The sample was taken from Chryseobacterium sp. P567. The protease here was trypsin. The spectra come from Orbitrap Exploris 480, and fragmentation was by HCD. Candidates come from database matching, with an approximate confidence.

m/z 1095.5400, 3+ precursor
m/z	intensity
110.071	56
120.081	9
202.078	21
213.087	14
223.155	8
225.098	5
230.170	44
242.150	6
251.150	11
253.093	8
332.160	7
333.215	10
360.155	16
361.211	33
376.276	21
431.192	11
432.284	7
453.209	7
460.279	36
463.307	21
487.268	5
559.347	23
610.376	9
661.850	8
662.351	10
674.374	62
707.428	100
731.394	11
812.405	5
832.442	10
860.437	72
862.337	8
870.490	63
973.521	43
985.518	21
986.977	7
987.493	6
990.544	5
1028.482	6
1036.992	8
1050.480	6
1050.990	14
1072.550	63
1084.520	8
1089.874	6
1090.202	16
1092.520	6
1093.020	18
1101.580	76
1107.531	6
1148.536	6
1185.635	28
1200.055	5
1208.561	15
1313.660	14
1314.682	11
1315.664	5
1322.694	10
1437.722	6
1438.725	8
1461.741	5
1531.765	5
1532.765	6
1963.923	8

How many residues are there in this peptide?
Its length is 25 residues.

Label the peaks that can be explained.
376.276 y(1)
463.307 y(2)
610.376 y(3)
707.428 y(4)
870.490 y(5)
985.518 y(6)
1072.550 y(7)
1185.635 y(8)
1322.694 y(9)
661.850 y(9)(2+)
1437.722 y(10)
1092.520 y(17)(2+)
361.211 b(1)
460.279 b(2)
559.347 b(3)
674.374 b(4)
731.394 b(5)
860.437 b(6)
973.521 b(7)
1101.580 b(8)
1313.660 b(10)
1531.765 b(12)
1050.480 b(17)(2+)
223.155 y(2)-18(2+)
333.215 a(1)
432.284 a(2)
832.442 a(6)
213.087 internal PD
225.098 internal DH-28
242.150 internal IQ
251.150 internal HL
253.093 internal DH
332.160 internal PFS
360.155 internal PDF
431.192 internal PDFA
453.209 internal DHLS
110.071 imm(H)
120.081 imm(F)
230.170 tag ion
662.351 y(9)(2+) isotope
1438.725 y(10) isotope
1532.765 b(12) isotope

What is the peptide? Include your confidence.
[+229.1629]-MVVDGEIQPDFAMNADHLSDYPFSK[+229.1629] (secure)

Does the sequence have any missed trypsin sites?
None.

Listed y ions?
y1, y2, y3, y4, y5, y6, y7, y8, y9, y10 and y17.

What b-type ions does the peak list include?
b1, b2, b3, b4, b5, b6, b7, b8, b10, b12 and b17.

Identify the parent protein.
Malic enzyme (AOB46_17560, A0A0N1KSM0, Chryseobacterium indologenes), residues 664 to 688 (not unique: other genes encoding it, 1).